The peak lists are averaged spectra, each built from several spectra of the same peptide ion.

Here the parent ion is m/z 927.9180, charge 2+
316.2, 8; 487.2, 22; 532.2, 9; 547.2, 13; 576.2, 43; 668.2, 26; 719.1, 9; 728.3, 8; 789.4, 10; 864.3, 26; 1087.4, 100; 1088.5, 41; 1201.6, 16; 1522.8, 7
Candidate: NAM(+15.99)SFSNPGSGAAAAPSSSK
Conf.: fairly high
Other possibilities: nothing close
Theoretical neutral mass: 1853.8214 Da
Ion assignments: 576.2: y6; 789.4: y9; 1087.4: y13; 1201.6: y14; 1522.8: y17; 487.2: y5-H2O; 316.2: b3-NH3; 1088.5: y13 13C

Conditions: Source organism: Zea mays. Acquired with HCD fragmentation. Fragment m/z values are accurate only to about 0.5.